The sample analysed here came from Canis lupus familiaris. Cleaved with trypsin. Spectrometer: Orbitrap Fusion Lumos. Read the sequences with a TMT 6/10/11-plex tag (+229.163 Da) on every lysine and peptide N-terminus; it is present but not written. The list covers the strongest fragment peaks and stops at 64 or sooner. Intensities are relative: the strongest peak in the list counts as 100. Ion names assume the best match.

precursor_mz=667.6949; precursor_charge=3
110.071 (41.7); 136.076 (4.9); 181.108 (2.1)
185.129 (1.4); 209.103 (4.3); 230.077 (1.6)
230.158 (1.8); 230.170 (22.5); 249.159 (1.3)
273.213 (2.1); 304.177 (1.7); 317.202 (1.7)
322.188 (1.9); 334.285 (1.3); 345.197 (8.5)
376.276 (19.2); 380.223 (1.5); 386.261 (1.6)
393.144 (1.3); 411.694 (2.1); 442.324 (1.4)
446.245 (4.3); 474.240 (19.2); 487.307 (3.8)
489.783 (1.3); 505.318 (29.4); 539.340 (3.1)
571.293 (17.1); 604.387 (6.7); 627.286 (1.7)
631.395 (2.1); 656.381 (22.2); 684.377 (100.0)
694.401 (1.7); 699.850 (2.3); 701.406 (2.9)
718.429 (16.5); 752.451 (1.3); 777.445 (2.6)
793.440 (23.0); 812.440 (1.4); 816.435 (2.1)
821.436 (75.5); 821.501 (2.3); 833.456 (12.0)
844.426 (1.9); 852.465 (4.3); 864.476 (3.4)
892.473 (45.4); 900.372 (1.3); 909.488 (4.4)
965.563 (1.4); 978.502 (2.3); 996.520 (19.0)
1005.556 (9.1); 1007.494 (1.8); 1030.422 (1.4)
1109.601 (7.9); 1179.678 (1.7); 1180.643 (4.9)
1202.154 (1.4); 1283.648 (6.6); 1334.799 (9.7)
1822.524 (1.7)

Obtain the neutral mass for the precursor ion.
First m/z − 1.00728, then × 3: 2000.063 Da.

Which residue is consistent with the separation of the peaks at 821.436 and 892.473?
The gap is 71.037, which matches alanine (A), residue mass 71.037.

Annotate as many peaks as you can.
mz,ion
110.071,immonium H
136.076,immonium Y
181.108,internal HA-CO
185.129,internal AL
209.103,internal HA
230.077,internal DN
230.170,cleaved tag
317.202,a1
322.188,internal LHA
345.197,b1
376.276,y1
393.144,internal YDN
446.245,a2
474.240,b2
487.307,y2-H2O
505.318,y2
571.293,b3
604.387,y3
656.381,a4
684.377,b4
701.406,y4-NH3
718.429,y4
793.440,a5
816.435,y5-NH3
821.436,b5
833.456,y5
864.476,a6
892.473,b6
978.502,y6-H2O
996.520,y6
1005.556,b7
1109.601,y7
1180.643,y8
1283.648,b9

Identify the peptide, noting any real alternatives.
DEPLHALYDNVEK
Confidence in the match: 0.99

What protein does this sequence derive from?
Asparagine synthetase [glutamine-hydrolyzing] (ASNS, A0A8P0PR34), residues 210 to 222.